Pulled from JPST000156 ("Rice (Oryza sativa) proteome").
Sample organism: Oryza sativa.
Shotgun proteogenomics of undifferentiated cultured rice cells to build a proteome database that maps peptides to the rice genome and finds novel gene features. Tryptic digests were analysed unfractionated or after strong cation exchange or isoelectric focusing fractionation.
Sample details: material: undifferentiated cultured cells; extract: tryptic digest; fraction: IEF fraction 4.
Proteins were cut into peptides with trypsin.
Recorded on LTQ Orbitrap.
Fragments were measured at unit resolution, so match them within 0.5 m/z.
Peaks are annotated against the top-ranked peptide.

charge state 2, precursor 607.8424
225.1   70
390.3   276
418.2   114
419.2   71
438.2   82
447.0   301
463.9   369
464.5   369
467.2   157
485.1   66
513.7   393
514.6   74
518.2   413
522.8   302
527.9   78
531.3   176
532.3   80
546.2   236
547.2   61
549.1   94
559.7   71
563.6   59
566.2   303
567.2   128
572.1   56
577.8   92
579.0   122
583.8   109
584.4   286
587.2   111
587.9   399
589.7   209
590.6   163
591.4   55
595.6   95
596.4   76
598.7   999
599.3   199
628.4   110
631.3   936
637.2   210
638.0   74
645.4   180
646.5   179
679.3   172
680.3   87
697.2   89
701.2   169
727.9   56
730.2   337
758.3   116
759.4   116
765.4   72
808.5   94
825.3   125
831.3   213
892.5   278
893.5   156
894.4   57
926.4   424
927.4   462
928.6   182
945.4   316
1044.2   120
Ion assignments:
390.3	y3
467.2	b5-H2O
485.1	b5
518.2	y4
522.8	y9^2
566.2	b6-H2O
584.4	b6
598.7	precursor-H2O^2
631.3	y5
679.3	b7-H2O
680.3	b7-H2O 13C
697.2	b7
730.2	y6
808.5	b8-NH3
825.3	b8
831.3	y7
945.4	y8
Best match: VAVNTVIQNEK
Conf.: 0.99
Chemical formula: C52H91N15O18
Theoretical neutral mass: 1213.6667 Da
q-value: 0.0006
Protein: Coatomer subunit beta-2 (Os01g0281400, Q0JNK5)
Protein's organism: Oryza sativa